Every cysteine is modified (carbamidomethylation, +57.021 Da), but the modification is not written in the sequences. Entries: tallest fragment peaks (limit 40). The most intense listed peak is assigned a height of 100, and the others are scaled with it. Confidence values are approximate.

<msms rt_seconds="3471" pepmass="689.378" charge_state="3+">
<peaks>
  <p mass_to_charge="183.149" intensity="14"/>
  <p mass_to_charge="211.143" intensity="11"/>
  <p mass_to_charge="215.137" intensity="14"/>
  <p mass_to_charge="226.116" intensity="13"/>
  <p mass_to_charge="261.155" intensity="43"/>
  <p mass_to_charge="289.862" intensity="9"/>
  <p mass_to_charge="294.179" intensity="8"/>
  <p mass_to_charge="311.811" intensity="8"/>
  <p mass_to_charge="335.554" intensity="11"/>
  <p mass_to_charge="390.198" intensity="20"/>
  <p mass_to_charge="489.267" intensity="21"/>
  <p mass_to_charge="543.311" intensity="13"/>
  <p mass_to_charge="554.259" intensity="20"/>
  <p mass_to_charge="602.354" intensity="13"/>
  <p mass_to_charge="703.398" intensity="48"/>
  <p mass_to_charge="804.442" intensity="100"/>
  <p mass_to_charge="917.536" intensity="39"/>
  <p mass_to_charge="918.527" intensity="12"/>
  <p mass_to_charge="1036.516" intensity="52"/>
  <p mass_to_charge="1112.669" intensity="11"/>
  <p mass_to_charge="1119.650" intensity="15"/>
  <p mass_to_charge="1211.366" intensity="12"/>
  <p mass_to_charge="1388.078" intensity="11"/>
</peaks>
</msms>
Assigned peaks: y2 +NK 261.155, y3 +E 390.198, y4 +V 489.267, y5 +L 602.354, y6 +T 703.398, y7 +T 804.442, y8 +L 917.536, b4 554.259, b9 1036.516, internal-PL-28 183.149, internal-PL 211.143, internal-LT 215.137
Proposed sequence: YKFDPLTGNLLTTLVENK
Assignment confidence: 99%
Alternatives: none in contention
Modifications: none
Theoretical neutral mass: 2065.1096 Da
Cleavages seen: 9 of 17
Protein: ATP synthase F1, delta subunit protein (TGGT1_284540, A0A125YKF8)
Neutral mass: 2065.112 Da
Order taken from the database: Y1-D4, P5-N9, N17-K18

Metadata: The material is from Toxoplasma gondii GT1. Proteins were cut into peptides with trypsin. For these measurements the instrument was Q Exactive Plus.